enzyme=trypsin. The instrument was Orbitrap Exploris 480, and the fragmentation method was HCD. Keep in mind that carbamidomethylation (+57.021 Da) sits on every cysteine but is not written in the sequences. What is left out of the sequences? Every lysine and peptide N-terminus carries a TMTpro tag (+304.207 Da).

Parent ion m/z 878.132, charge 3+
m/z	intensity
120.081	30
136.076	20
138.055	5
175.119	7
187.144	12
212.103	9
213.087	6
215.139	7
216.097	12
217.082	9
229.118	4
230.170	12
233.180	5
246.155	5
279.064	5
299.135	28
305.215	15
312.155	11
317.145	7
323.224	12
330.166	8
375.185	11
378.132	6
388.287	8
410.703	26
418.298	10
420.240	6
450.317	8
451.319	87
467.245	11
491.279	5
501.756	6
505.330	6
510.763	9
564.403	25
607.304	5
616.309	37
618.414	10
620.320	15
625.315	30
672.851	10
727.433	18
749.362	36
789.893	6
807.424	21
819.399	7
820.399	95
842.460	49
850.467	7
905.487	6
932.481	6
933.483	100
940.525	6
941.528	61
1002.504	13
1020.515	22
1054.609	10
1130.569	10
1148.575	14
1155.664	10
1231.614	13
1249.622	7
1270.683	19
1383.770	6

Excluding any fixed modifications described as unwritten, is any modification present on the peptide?
Yes. Modification entry: dioxidation on M16.

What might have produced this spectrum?
DAEEAISQTIDTIVDM[+31.9898]IK (confidence 0.90)

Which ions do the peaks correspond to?
int. TI-CO 187.144, int. TI 215.139, int. SQ 216.097, int. DT 217.082, int. ID 229.118, int. DM[+31.9898] 279.064, int. SQT-H2O 299.135, tag ion 305.215, int. TID-H2O 312.155, int. SQT 317.145, int. TID 330.166, int. VDM[+31.9898] 378.132, b1 420.240, y1 451.319, b2 491.279, y2 564.403, b3 620.320, y3 727.433, b4 749.362, b5 820.399, y4 842.460, a6 905.487, b6 933.483, y5 941.528, b7-H2O 1002.504, b7 1020.515, y6 1054.609, b8-H2O 1130.569, b8 1148.575, y7 1155.664, b9-H2O 1231.614, b9 1249.622, y8 1270.683, y9 1383.770

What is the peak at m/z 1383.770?
At m/z 1383.770: y9, corresponding to the last 9 residues (IDTIVDMIK), charge 1+.

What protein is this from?
Collagen alpha-1(VI) chain (COL6A1, P12109), residues 223 to 240.